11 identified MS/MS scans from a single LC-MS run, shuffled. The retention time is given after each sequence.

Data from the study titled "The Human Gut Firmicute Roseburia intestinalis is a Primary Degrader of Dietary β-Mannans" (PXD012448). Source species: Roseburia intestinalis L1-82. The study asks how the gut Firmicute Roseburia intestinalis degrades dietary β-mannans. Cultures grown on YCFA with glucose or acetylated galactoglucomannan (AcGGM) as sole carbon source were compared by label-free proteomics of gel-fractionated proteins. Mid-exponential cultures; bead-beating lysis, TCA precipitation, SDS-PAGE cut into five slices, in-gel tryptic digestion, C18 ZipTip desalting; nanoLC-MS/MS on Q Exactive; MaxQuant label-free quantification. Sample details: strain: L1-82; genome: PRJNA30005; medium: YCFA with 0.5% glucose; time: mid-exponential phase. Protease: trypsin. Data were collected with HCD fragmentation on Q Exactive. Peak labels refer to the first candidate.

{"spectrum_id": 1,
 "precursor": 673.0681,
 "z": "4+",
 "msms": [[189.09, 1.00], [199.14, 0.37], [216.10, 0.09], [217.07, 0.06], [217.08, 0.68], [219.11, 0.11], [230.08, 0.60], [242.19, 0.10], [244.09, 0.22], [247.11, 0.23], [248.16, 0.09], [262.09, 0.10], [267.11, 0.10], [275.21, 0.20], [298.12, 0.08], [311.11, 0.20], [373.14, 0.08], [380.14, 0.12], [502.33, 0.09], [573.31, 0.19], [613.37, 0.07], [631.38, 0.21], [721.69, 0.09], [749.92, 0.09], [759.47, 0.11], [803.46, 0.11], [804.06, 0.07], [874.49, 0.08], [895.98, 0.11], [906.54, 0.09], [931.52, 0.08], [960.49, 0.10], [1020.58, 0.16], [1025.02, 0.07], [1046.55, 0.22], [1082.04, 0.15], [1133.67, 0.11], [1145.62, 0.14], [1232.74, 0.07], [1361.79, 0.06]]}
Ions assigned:
m/z 275.21: y2
m/z 502.33: y4
m/z 631.38: y5
m/z 759.47: y6
m/z 906.54: y7
m/z 1020.58: y8
m/z 1133.67: y9
m/z 1232.74: y10
m/z 1361.79: y11
m/z 749.92: y12^2
m/z 895.98: y14^2
m/z 960.49: y15^2
m/z 1025.02: y16^2
m/z 1082.04: y17^2
m/z 721.69: y17^3
m/z 217.08: b2
m/z 380.14: b3
m/z 613.37: y5-18
m/z 189.09: a2
m/z 216.10: NE-28 internal
m/z 242.19: IK internal
m/z 244.09: NE internal
m/z 262.09: M[Oxidation]N internal
m/z 267.11: EH internal
m/z 311.11: YM[Oxidation] internal
m/z 373.14: NEE internal
Candidate: SEYM[Oxidation]NEEYEHEVINFKENIKK
Est. probability: 99%
Not ruled out: none
Retention time: 22.5 min

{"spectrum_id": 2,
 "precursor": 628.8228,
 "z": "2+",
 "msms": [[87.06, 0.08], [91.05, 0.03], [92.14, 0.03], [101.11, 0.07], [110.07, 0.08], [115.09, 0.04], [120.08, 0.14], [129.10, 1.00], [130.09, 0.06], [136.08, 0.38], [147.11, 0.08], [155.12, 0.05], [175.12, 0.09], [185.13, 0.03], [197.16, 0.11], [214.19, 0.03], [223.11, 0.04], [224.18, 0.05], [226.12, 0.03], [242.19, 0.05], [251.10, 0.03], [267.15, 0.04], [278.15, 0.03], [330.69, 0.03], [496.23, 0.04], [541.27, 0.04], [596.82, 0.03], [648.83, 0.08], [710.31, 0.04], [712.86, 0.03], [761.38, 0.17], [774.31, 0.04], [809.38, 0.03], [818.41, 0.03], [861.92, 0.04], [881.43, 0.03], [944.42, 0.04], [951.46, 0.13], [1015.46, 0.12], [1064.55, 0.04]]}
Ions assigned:
m/z 147.11: y1
m/z 278.15: y2
m/z 496.23: y4
m/z 774.31: y6
m/z 944.42: y8
m/z 1015.46: y9
m/z 242.19: b2
m/z 129.10: y1-18
m/z 130.09: y1-17
m/z 710.31: y6-64
m/z 809.38: y7-64
m/z 951.46: y9-64
m/z 1064.55: y10-64
m/z 224.18: b2-18
m/z 101.11: a1
m/z 214.19: a2
m/z 596.82: precursor-64^2
m/z 136.08: imm(Y)
Candidate: KIAAVYDM[Oxidation]AMK
Est. probability: 98%
Not ruled out: none
Retention time: 17.2 min

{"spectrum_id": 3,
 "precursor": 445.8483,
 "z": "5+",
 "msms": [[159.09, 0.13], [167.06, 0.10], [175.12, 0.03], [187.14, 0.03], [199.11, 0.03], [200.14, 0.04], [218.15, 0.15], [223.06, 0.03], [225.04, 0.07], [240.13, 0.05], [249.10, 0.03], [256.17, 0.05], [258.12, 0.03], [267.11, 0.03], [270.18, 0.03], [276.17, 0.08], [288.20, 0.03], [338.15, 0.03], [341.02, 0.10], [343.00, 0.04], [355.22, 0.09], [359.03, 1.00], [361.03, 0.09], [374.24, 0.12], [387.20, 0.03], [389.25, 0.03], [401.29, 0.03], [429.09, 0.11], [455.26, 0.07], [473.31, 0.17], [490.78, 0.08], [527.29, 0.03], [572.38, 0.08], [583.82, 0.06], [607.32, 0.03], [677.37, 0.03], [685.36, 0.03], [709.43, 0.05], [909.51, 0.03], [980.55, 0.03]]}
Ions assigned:
m/z 218.15: y2
m/z 374.24: y4
m/z 473.31: y5
m/z 572.38: y6
m/z 709.43: y7
m/z 355.22: y7^2
m/z 909.51: y9
m/z 455.26: y9^2
m/z 980.55: y10
m/z 490.78: y10^2
m/z 583.82: y11^2
m/z 527.29: y15^3
m/z 276.17: b2
m/z 389.25: b3
m/z 200.14: y2-18
m/z 256.17: VVG internal
m/z 338.15: AEH internal
m/z 159.09: imm(W)
Candidate: FKLQEGEKVWAAEHVVGVAK
Est. probability: 99%
Not ruled out: none
Retention time: 26.1 min

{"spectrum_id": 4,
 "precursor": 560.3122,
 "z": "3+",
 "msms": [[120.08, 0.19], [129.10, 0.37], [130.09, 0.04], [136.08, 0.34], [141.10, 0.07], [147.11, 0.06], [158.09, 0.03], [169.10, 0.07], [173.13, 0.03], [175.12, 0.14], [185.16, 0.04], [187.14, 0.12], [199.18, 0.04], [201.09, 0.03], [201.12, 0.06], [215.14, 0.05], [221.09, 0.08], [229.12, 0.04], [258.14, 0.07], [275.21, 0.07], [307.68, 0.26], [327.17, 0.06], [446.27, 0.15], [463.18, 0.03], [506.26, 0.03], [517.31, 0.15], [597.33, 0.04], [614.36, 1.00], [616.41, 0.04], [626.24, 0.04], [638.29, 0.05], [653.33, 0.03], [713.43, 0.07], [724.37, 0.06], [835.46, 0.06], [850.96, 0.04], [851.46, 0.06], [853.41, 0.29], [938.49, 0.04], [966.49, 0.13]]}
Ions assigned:
m/z 175.12: y1
m/z 446.27: y4
m/z 517.31: y5
m/z 614.36: y6
m/z 307.68: y6^2
m/z 713.43: y7
m/z 506.26: b4
m/z 653.33: b5
m/z 327.17: b5^2
m/z 724.37: b6
m/z 853.41: b7
m/z 966.49: b8
m/z 158.09: y1-17
m/z 597.33: y6-17
m/z 938.49: a8
m/z 141.10: PA-28 internal
m/z 169.10: PA internal
m/z 201.09: AE internal
m/z 463.18: DFAE internal
m/z 120.08: imm(F)
m/z 136.08: imm(Y)
Candidate: KVYDFAEIVPASALR
Est. probability: 99%
Not ruled out: none
Retention time: 39.6 min

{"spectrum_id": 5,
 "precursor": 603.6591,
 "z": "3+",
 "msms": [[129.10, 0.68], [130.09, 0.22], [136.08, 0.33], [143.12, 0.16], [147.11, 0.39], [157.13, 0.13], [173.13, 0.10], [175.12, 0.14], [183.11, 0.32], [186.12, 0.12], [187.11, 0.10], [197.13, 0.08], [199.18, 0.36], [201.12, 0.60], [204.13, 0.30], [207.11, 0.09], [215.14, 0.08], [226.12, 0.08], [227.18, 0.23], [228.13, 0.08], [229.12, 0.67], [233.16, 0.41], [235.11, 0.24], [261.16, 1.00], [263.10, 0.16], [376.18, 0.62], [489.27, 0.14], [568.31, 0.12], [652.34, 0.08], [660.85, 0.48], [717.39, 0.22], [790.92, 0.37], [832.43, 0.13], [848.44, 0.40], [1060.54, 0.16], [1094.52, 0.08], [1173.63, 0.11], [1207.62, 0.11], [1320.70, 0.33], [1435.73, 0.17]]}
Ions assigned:
m/z 147.11: y1
m/z 204.13: y2
m/z 261.16: y3
m/z 568.31: y10^2
m/z 790.92: y14^2
m/z 848.44: y15^2
m/z 229.12: b2
m/z 376.18: b3
m/z 489.27: b4
m/z 1207.62: b10
m/z 1320.70: b11
m/z 660.85: b11^2
m/z 717.39: b12^2
m/z 129.10: y1-18
m/z 130.09: y1-17
m/z 186.12: y2-18
m/z 187.11: y2-17
m/z 652.34: b11-17^2
m/z 201.12: a2
m/z 199.18: II-28 internal
m/z 227.18: II internal
m/z 228.13: IN internal
m/z 235.11: DF-28 internal
m/z 263.10: DF internal
Candidate: IDFINAFRTEIIDGGK
Est. probability: 99%
Not ruled out: none
Retention time: 52.3 min

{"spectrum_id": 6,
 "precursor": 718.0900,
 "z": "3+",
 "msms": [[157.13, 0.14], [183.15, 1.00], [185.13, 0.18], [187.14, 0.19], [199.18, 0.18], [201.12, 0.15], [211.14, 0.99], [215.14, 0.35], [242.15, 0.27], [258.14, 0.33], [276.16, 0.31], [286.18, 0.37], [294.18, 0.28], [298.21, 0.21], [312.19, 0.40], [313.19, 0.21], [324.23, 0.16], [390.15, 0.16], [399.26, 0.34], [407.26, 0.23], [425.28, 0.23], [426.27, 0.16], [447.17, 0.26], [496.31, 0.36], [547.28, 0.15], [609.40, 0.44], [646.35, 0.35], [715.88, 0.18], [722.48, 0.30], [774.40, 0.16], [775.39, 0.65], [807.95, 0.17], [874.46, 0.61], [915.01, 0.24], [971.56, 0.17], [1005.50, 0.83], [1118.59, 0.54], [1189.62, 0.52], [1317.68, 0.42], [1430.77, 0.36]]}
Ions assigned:
m/z 276.16: y2
m/z 547.28: y4
m/z 646.35: y5
m/z 775.39: y6
m/z 874.46: y7
m/z 1005.50: y8
m/z 1118.59: y9
m/z 1189.62: y10
m/z 1317.68: y11
m/z 1430.77: y12
m/z 715.88: y12^2
m/z 807.95: y14^2
m/z 915.01: y16^2
m/z 971.56: y17^2
m/z 211.14: b2
m/z 324.23: b3
m/z 425.28: b4
m/z 609.40: b6
m/z 722.48: b7
m/z 258.14: y2-18
m/z 407.26: b4-18
m/z 183.15: a2
m/z 157.13: LA-28 internal
m/z 185.13: LA internal
m/z 187.14: LT-28 internal
m/z 215.14: LT internal
m/z 242.15: IQ internal
m/z 286.18: TLA internal
m/z 294.18: PLT-18 internal
m/z 298.21: LAI internal
m/z 312.19: PLT internal
m/z 313.19: IQA internal
m/z 399.26: LTLA internal
m/z 426.27: AIIQ internal
m/z 496.31: PLTLA internal
Candidate: LPLTLAIIQALMVEVRDEK
Est. probability: 99%
Not ruled out: none
Retention time: 70.7 min

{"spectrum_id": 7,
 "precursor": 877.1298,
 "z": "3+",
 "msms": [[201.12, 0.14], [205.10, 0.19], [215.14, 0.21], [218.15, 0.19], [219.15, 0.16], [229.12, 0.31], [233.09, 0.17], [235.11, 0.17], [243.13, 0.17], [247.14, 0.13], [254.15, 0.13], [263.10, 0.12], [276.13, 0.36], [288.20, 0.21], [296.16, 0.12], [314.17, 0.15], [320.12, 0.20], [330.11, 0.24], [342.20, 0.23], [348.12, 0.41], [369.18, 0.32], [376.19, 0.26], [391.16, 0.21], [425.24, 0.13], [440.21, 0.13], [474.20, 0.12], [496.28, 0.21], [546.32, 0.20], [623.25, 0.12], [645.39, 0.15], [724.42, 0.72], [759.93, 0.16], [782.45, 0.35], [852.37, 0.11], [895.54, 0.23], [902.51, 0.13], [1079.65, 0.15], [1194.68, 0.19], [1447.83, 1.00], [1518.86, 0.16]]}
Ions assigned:
m/z 218.15: y2
m/z 546.32: y5
m/z 645.39: y6
m/z 782.45: y7
m/z 895.54: y8
m/z 1079.65: y10
m/z 1194.68: y11
m/z 1447.83: y14
m/z 724.42: y14^2
m/z 1518.86: y15
m/z 759.93: y15^2
m/z 233.09: b2
m/z 348.12: b3
m/z 623.25: b6
m/z 201.12: y2-17
m/z 330.11: b3-18
m/z 205.10: a2
m/z 320.12: a3
m/z 215.14: EL-28 internal
m/z 219.15: FV-28 internal
m/z 229.12: VE internal
m/z 235.11: DF-28 internal
m/z 243.13: EL internal
m/z 247.14: FV internal
m/z 254.15: PGV internal
m/z 263.10: DF internal
m/z 276.13: FGA internal
m/z 296.16: ELA-18 internal
m/z 314.17: ELA internal
m/z 342.20: VEL internal
m/z 369.18: PGVD internal
m/z 376.19: FVE internal
m/z 391.16: DFGA internal
m/z 440.21: PGVDA internal
Candidate: MTDFGAFVELAPGVDALLHVSQIAK
Est. probability: 99%
Not ruled out: none
Retention time: 69.3 min

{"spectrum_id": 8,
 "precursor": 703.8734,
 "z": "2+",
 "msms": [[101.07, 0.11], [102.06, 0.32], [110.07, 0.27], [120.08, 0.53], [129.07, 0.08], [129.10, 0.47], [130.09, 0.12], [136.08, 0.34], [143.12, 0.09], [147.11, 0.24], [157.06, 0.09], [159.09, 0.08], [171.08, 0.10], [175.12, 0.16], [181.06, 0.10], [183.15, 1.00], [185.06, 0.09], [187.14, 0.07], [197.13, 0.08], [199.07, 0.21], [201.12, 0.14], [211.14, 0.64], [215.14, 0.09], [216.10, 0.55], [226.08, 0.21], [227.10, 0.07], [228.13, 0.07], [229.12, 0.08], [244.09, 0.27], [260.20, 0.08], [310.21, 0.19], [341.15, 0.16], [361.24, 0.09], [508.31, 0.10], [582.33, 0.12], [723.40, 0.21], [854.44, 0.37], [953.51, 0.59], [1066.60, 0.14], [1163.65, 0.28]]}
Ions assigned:
m/z 147.11: y1
m/z 260.20: y2
m/z 361.24: y3
m/z 508.31: y4
m/z 723.40: y6
m/z 854.44: y7
m/z 953.51: y8
m/z 1066.60: y9
m/z 1163.65: y10
m/z 582.33: y10^2
m/z 244.09: b2
m/z 341.15: b3
m/z 129.10: y1-18
m/z 130.09: y1-17
m/z 226.08: b2-18
m/z 216.10: a2
m/z 183.15: PI-28 internal
m/z 187.14: TL-28 internal
m/z 197.13: TL-18 internal
m/z 211.14: PI internal
m/z 215.14: TL internal
m/z 227.10: EP internal
m/z 310.21: PIV internal
m/z 101.07: imm(Q)
m/z 102.06: imm(E)
m/z 120.08: imm(F)
Candidate: NEPIVMSQFTLK
Est. probability: 99%
Not ruled out: none
Retention time: 39.2 min

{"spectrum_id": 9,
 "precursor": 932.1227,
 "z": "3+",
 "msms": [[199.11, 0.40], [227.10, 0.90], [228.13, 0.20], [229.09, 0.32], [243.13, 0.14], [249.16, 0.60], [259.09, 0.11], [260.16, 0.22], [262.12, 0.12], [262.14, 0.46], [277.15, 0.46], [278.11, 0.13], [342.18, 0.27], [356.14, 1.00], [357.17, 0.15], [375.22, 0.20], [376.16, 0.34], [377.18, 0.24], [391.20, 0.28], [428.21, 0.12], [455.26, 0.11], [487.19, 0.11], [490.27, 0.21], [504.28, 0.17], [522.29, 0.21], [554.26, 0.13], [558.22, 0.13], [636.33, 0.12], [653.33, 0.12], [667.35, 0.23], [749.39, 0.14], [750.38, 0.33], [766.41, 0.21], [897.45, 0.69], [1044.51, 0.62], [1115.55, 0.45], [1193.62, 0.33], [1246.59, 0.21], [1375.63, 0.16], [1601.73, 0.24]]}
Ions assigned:
m/z 262.14: y2
m/z 375.22: y3
m/z 522.29: y4
m/z 636.33: y5
m/z 750.38: y6
m/z 897.45: y7
m/z 1044.51: y8
m/z 1115.55: y9
m/z 1246.59: y10
m/z 1375.63: y11
m/z 1601.73: y13
m/z 277.15: b2
m/z 504.28: b4
m/z 667.35: b5
m/z 766.41: b6
m/z 1193.62: b10
m/z 749.39: b6-17
m/z 249.16: a2
m/z 199.11: PE-28 internal
m/z 227.10: PE internal
m/z 228.13: IN internal
m/z 229.09: NN internal
m/z 243.13: LE internal
m/z 259.09: EE internal
m/z 262.12: FN internal
m/z 278.11: NY internal
m/z 356.14: PEE internal
m/z 357.17: LEN internal
m/z 376.16: FNN internal
m/z 377.18: NYV internal
m/z 391.20: INY internal
m/z 428.21: LENA internal
m/z 487.19: PEEM internal
m/z 490.27: INYV internal
m/z 558.22: PEEMA internal
Candidate: YIINYVLENAPEEMAFFNNFIDK
Est. probability: 99%
Not ruled out: none
Retention time: 77.2 min

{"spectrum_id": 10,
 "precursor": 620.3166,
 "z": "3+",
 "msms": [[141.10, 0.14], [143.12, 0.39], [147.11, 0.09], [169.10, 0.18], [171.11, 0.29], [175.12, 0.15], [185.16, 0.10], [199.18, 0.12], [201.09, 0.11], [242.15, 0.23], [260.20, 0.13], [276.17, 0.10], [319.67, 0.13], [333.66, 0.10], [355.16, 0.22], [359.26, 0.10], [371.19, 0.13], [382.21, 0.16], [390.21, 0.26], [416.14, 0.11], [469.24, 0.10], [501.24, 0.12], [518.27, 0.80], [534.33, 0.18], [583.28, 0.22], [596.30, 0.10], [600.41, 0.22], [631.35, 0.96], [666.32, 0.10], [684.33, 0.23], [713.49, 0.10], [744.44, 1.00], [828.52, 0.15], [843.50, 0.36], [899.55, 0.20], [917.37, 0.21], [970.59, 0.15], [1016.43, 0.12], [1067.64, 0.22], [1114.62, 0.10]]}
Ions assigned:
m/z 175.12: y1
m/z 276.17: y2
m/z 390.21: y3
m/z 518.27: y4
m/z 631.35: y5
m/z 744.44: y6
m/z 843.50: y7
m/z 1114.62: y10
m/z 171.11: b2
m/z 242.15: b3
m/z 371.19: b4
m/z 917.37: b9
m/z 1016.43: b10
m/z 501.24: y4-17
m/z 143.12: a2
m/z 201.09: AE internal
m/z 416.14: NEGD internal
Candidate: AVAEMNEGDVVLLQNTR
Est. probability: 99%
Not ruled out: none
Retention time: 35.6 min

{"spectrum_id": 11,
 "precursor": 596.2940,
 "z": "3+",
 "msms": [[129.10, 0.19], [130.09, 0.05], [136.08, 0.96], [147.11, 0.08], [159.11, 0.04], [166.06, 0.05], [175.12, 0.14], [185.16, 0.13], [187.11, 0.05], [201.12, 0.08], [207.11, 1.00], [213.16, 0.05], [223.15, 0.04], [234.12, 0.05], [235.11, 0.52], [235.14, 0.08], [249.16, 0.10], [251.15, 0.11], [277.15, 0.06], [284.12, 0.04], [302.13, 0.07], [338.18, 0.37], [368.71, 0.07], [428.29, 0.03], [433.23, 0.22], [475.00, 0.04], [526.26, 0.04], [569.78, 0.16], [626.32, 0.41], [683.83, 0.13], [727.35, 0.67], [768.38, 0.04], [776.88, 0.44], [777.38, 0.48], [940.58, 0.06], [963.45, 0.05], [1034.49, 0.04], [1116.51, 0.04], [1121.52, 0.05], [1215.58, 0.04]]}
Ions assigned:
m/z 175.12: y1
m/z 338.18: y2
m/z 368.71: y5^2
m/z 433.23: y6^2
m/z 526.26: y8^2
m/z 569.78: y9^2
m/z 626.32: y10^2
m/z 683.83: y11^2
m/z 727.35: y12^2
m/z 776.88: y13^2
m/z 235.11: b2
m/z 963.45: y7-17
m/z 1034.49: y8-17
m/z 1121.52: y9-17
m/z 768.38: y13-17^2
m/z 207.11: a2
m/z 159.11: VS-28 internal
m/z 187.11: VS internal
m/z 201.12: LS internal
m/z 284.12: VSD-18 internal
m/z 302.13: VSD internal
m/z 136.08: imm(Y)
m/z 777.38: y13^2+i
Candidate: AYVSDLSADEIREYR
Est. probability: 99%
Not ruled out: none
Retention time: 27.1 min